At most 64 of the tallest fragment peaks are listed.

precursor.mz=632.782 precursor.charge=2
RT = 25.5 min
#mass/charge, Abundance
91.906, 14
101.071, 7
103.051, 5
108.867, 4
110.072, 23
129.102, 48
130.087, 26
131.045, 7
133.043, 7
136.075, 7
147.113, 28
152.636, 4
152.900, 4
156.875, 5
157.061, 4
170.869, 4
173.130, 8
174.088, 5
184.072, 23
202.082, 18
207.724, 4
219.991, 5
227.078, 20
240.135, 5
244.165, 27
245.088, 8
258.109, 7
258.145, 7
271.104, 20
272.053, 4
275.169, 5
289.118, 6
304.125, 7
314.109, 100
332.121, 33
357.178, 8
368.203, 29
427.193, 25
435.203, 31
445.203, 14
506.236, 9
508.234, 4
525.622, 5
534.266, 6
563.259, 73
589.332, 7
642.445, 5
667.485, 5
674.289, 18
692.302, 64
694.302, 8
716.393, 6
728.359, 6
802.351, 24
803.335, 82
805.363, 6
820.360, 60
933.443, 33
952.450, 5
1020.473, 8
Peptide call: (carb)-SNSLQEGAC(cam)QK
Assignment confidence: secure, 99%
Also possible: n/a
Modifications: carbamylation on the N-terminus and carbamidomethylation on C9
Elemental formula: C48H81N17O21S
Calculated monoisotopic mass: 1263.5514 Da
Bonds covered: 10 of 10
Species: Homo sapiens
Measured neutral mass: 1263.549 Da
Residues the ladder does not order: none
Fragment matches: 147.113 y1+, 275.169 y2+, 435.203 y3+, 506.236 y4+, 563.259 y5+, 692.302 y6+, 820.360 y7+, 933.443 y8+, 1020.473 y9+, 131.045 b1+, 245.088 b2+, 332.121 b3+, 445.203 b4+, 129.102 y1-H2O+, 130.087 y1-NH3+, 258.145 y2-NH3+, 674.289 y6-H2O+, 802.351 y7-H2O+, 803.335 y7-NH3+, 227.078 b2-H2O+, 314.109 b3-H2O+, 427.193 b4-H2O+, 103.051 a1+, 304.125 a3+, 174.088 NS-CO internal, 184.072 NS-H2O internal, 202.082 NS internal, 258.109 QE internal, 101.071 imm Q, 133.043 imm C(cam)

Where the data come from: Sampled organism(s): Homo sapiens. Conditions of this sample: strain: U2OS; treatment: hydroxyurea; time: 24 h; extract: His10-SUMO-2 conjugate purification (denaturing). Protein digestion was performed with trypsin. Fragmentation method: HCD.